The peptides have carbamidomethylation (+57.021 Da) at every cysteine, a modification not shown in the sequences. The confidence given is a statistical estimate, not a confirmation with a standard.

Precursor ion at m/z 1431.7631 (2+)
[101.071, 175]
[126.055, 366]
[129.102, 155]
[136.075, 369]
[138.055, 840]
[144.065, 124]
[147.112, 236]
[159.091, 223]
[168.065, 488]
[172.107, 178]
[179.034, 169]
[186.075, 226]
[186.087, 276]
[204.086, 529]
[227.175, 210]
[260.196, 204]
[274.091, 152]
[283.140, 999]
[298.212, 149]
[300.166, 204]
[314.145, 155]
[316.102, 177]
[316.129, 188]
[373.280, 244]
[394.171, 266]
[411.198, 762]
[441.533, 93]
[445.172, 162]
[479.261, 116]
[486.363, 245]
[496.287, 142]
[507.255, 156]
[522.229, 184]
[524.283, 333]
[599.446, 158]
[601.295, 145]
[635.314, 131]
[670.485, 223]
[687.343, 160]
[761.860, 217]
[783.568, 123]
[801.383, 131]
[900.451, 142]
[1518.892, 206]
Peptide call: WEEPGQQLYNVEATSYALLALLLLK
Reliability: 0.90
PTMs: none | Elemental formula: C134H208N30O39 | Share of listed intensity explained: 47% | Bond coverage: 9 of 24 | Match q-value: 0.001 | Protein match: Complement C3 (C3, P01026) | Residues: 1220-1244 | Organism: Rattus norvegicus | Order taken from the database: W1-E2, P4-L18
Annotated peaks:
[101.071, 175] immonium Q
[126.055, 366] unassigned
[129.102, 155] y1-H2O
[136.075, 369] immonium Y
[138.055, 840] unassigned
[144.065, 124] unassigned
[147.112, 236] y1
[159.091, 223] immonium W
[168.065, 488] unassigned
[172.107, 178] unassigned
[179.034, 169] unassigned
[186.075, 226] unassigned
[186.087, 276] unassigned
[204.086, 529] unassigned
[227.175, 210] unassigned
[260.196, 204] y2
[274.091, 152] unassigned
[283.140, 999] int PGQ
[298.212, 149] int ALL
[300.166, 204] unassigned
[314.145, 155] int GQQ
[316.102, 177] unassigned
[316.129, 188] b2
[373.280, 244] y3
[394.171, 266] unassigned
[411.198, 762] int PGQQ
[441.533, 93] unassigned
[445.172, 162] b3
[479.261, 116] unassigned
[486.363, 245] y4
[496.287, 142] unassigned
[507.255, 156] unassigned
[522.229, 184] unassigned
[524.283, 333] int PGQQL
[599.446, 158] y5
[601.295, 145] unassigned
[635.314, 131] unassigned
[670.485, 223] y6
[687.343, 160] int PGQQLY
[761.860, 217] unassigned
[783.568, 123] y7
[801.383, 131] unassigned
[900.451, 142] unassigned
[1518.892, 206] unassigned

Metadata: The sample comes from Rattus norvegicus. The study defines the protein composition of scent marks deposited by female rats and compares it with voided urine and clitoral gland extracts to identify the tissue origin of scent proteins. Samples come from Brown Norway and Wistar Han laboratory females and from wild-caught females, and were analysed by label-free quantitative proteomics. Sample details: method: nanoLC-MS/MS, data-dependent acquisition, label-free. The sample was digested using trypsin.